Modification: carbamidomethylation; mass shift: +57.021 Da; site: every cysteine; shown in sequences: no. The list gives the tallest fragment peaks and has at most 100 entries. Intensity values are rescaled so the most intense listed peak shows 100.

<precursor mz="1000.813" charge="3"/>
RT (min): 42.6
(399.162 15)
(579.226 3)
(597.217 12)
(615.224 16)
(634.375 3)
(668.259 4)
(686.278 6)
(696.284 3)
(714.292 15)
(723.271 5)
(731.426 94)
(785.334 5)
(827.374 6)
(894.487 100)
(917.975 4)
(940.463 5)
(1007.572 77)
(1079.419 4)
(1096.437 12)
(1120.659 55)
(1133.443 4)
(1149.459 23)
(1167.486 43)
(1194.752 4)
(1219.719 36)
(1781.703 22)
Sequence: WNYDGSSTGQAPGEDSEVILYPQAIFR
Certainty: strong, 90%
Modified residues: none | Elemental formula: C134H194N34O45 | Monoisotopic mass: 2999.3937 Da | Explained intensity: 83% | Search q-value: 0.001 | Order not fixed by the main ion series: W1-D4, G5-S6, S7-Q10, P12-E17, Q23-R27
Annotation: 579.226 -> b(4), 634.375 -> y(5), 723.271 -> b(6), 731.426 -> y(6), 894.487 -> y(7), 1007.572 -> y(8), 1079.419 -> b(10)-NH3, 1096.437 -> b(10), 1120.659 -> y(9), 1149.459 -> b(11)-H2O, 1167.486 -> b(11), 1219.719 -> y(10), 1781.703 -> b(17)

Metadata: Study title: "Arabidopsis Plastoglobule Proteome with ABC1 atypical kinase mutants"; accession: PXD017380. Sample from Arabidopsis thaliana. Sample details: strain: Col-0; time: 2.5 weeks growth; medium: soil, 16 hour photoperiod. The enzyme used for digestion was trypsin. The measurements were made on Q Exactive.